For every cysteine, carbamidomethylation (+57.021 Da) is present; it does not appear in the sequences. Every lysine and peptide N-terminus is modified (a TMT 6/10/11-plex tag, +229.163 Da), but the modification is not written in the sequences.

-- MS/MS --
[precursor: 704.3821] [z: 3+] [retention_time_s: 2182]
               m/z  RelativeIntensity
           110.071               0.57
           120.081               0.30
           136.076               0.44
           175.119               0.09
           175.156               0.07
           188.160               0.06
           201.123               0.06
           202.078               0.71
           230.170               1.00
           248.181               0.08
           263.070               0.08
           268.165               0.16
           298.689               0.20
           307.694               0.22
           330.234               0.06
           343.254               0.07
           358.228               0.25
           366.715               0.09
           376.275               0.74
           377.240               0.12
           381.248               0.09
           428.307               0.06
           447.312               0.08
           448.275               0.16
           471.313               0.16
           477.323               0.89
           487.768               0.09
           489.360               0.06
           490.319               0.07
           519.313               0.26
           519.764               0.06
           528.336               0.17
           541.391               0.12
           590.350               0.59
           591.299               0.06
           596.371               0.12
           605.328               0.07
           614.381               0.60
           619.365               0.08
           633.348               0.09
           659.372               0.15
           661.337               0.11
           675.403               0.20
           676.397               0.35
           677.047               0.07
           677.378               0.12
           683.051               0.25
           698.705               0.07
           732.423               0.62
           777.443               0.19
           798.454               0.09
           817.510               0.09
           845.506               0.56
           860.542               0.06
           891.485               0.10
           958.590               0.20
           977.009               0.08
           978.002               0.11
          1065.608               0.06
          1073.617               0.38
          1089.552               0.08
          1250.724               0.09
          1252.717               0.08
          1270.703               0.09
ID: QLGFGLLDM[+15.9949]NYHTK, probability 99%
Modifications: oxidation on M9 | Error: -2.0 ppm | Share of listed intensity explained: 65% | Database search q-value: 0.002 | Stretches of unproven order: none
Peak annotations: 110.071: imm. H, 120.081: imm. F, 136.076: imm. Y, 230.170: intact tag, 263.070: int DM[+15.9949], 298.689: y3-H2O²⁺, 307.694: y3²⁺, 330.234: a1, 358.228: b1, 376.275: y1, 471.313: b2, 477.323: y2, 487.768: y6-CH4SO²⁺, 519.764: y6²⁺, 528.336: b3, 596.371: y3-H2O, 614.381: y3, 675.403: b4, 683.051: precursor-CH4SO³⁺, 698.705: precursor-NH3³⁺, 732.423: b5, 777.443: y4, 817.510: a6, 845.506: b6, 891.485: y5, 958.590: b7, 1073.617: b8, 1089.552: y7-CH4SO, 1270.703: b10-CH4SO

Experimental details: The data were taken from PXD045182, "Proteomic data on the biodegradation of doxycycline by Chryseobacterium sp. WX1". The material is from Chryseobacterium sp. P567. Experimental condition: strain: WX1; material: cells; time: 24 h; medium: doxycycline degradation medium. Proteins were digested with trypsin. The fragmentation method was HCD, and the measurements were made on Orbitrap Exploris 480.